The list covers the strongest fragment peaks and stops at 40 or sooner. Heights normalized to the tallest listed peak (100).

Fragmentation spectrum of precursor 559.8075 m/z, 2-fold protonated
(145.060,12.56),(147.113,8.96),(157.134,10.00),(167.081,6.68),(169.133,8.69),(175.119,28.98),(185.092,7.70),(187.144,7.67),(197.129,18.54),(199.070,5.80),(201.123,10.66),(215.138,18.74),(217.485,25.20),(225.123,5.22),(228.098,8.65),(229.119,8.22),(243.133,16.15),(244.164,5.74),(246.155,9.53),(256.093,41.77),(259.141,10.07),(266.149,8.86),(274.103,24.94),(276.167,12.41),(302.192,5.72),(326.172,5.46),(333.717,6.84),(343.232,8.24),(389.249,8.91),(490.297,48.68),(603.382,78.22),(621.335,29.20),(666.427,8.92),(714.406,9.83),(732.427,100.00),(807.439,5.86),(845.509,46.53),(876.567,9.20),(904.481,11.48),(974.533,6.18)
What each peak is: b2 = 145.060, y1 = 175.119, IT-CO internal = 187.144, IT-H2O internal = 197.129, IT internal = 215.138, EL-H2O internal = 225.123, EL internal = 243.133, b3-H2O = 256.093, y2-NH3 = 259.141, b3 = 274.103, y2 = 276.167, y5^2 = 302.192, y3 = 389.249, y4 = 490.297, y5 = 603.382, y6-H2O = 714.406, y6 = 732.427, y7 = 845.509
Plausible peptides:
- GSELEITLTR	firm
Molecular formula: C47H83N13O18
Mass error: +2.3 ppm
Explained intensity: 70%
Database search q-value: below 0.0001
Organism: Homo sapiens
Neutral mass: 1117.600 Da

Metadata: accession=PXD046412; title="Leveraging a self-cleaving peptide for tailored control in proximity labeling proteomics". Origin (species): Homo sapiens. Sample conditions: material: cells; extract: streptavidin pull-down of biotinylated proteins. The digesting enzyme was trypsin. Instrument = Q Exactive HF. The peak lists were processed by MaxQuant, which moves fragments of known charge to their 1+ m/z.